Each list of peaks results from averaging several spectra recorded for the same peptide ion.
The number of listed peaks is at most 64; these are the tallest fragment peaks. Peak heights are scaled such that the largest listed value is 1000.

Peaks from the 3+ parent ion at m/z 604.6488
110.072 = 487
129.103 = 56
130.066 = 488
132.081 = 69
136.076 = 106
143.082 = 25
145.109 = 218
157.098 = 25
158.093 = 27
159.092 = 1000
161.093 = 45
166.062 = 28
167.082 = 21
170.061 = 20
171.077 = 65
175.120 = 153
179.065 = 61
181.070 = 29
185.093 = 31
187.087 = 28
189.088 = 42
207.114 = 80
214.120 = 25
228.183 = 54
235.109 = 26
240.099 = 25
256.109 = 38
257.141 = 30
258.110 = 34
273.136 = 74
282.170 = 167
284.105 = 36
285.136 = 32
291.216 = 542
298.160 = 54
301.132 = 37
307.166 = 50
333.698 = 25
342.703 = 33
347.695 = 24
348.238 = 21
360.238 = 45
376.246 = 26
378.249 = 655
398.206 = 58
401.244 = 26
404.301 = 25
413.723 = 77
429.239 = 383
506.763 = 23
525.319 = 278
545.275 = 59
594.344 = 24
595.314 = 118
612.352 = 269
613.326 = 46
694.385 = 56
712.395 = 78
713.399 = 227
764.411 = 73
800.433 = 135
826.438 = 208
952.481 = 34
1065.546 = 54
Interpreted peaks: y1 291.216 | y2 378.249 | y3 525.319 | y4 612.352 | y5 713.399 | y6 800.433 | b1 282.170 | b2 429.239 | b4 613.326 | b4^2+ 307.166 | b5 712.395 | b6 826.438 | b6^2+ 413.723 | b7^2+ 506.763 | y2-18 360.238 | y4-18 594.344 | b4-18 595.314 | b4-18^2+ 298.160 | b5-18 694.385 | b5-18^2+ 347.695 | a2 401.244 | int PS-28 157.098 | int ST-28 161.093 | int PS-18 167.082 | int ST-18 171.077 | int PS 185.093 | int ST 189.088 | int SF-28 207.114 | int VN 214.120 | int SF 235.109 | int NW-28 273.136 | int NW 301.132 | int PSVN 398.206 | imm. H 110.072 | imm. W 159.092 | tag ion 145.109
Assignment: (+144.10)-HFPSVNWSTSFSK(+144.10)
Confidence in the match: confident
PTMs: an iTRAQ 4-plex tag on the N-terminus and an iTRAQ 4-plex tag on K13
Theoretical neutral mass: 1810.9246 Da
Protein match: V-type proton ATPase catalytic subunit A (vapA, Q76NM6)
Protein positions: 438-450
Protein's organism: Plasmodium falciparum

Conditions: The sample under study is from Plasmodium falciparum. The fragmentation method was HCD.